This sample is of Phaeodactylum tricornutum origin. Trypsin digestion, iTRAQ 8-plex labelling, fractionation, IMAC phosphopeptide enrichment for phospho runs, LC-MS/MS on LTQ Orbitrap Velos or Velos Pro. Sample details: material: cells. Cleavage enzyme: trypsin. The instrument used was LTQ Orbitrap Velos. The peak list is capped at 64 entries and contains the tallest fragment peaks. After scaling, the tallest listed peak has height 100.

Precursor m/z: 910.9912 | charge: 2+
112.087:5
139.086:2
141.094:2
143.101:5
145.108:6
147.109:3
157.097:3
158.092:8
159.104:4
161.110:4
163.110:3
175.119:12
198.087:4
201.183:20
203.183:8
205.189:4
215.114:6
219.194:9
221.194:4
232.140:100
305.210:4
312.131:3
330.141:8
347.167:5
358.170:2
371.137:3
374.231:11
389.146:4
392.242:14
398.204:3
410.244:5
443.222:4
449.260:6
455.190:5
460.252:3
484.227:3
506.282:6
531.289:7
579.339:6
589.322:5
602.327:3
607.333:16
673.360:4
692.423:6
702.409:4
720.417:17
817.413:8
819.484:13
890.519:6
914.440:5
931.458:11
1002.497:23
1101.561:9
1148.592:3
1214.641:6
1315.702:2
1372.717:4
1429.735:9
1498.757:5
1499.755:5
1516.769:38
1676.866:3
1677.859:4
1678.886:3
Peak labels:
- y1 +R, 175.119
- y2 +G, 232.140
- y3 +D, 347.167
- y4 +I, 460.252
- y5 +A, 531.289
- y6 +A, 602.327
- y7 +A, 673.360
- y9 +GS, 817.413
- y10 +N, 931.458
- y11 +A, 1002.497
- y12 +V, 1101.561
- y13 +L, 1214.641
- y14 +T, 1315.702
- y15 +G, 1372.717
- y16 +G, 1429.735
- b1 +[iTRAQ8plex]-S, 392.242
- b2 +G, 449.260
- b3 +G, 506.282
- b4 +T, 607.333
- b5 +L, 720.417
- b6 +V, 819.484
- b7 +A, 890.519
- y1-NH3, 158.092
- y2-NH3, 215.114
- y3-NH3, 330.141
- y4-NH3, 443.222
- y10-NH3, 914.440
- b4-H2O, 589.322
- b5-H2O, 702.409
- a4, 579.339
- a5, 692.423
- imm R-NH3, 112.087
- whole tag, 305.210
Top candidate: [iTRAQ8plex]-SGGTLVANGSAAAIDGR
Conf.: 99%
Next best: nothing close
Modified residues: an iTRAQ 8-plex tag on the N-terminus
Chemical formula: C68[13C]7H129N24[15N]O27
Calculated mass: 1819.9695 Da
Precursor mass error: -0.9 ppm
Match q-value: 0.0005
From protein: Uncharacterized protein (PTTT1_LOCUS18086, A0A8J9TJY0)
Protein positions: 71-87
Organism: Phaeodactylum tricornutum
Observed mass: 1819.968 Da
Order not fixed by the main ion series: G9-S10